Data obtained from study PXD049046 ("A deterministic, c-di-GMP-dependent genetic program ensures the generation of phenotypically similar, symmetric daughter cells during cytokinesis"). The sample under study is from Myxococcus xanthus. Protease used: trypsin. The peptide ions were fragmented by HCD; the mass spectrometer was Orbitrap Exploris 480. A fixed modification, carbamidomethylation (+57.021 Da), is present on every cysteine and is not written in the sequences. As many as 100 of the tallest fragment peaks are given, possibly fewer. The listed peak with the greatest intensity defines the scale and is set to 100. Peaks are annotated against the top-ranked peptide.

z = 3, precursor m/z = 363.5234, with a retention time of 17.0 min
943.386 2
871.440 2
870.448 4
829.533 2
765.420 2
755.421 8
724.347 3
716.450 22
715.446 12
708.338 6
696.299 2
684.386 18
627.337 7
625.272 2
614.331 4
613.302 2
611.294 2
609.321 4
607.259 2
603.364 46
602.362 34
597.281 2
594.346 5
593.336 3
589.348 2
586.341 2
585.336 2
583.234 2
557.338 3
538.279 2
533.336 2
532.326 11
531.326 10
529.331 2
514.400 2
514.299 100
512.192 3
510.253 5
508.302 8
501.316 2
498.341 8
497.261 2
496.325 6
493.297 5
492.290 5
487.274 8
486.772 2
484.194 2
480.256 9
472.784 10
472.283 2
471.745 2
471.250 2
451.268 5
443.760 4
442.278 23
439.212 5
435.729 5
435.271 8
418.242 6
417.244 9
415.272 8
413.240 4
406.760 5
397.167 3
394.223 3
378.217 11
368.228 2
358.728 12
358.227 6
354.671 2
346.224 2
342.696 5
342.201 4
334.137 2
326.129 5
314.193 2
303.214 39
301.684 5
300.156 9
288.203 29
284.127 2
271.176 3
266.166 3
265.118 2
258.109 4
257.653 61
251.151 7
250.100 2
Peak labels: 496.33 y4, 684.39 y6, 342.70 y6^2, 755.42 y7, 378.22 y7^2, 870.45 y8, 435.73 y8^2, 471.25 y9^2, 334.14 b3
Interpretation: FADAGMHLVK, probability 0.90
Modified residues: none; Chemical formula: C49H77N13O13S; Calculated mass: 1087.5485 Da; Error: -0.1 ppm; Explained intensity: 9%; Neutral mass: 1087.548 Da
Looks chimeric with: AADLIALDKR, 3+, precursor 362.55. Ions: 258.11 b3, 303.21 y2, 418.24 y3, 531.33 y4, 602.36 y5, 715.45 y6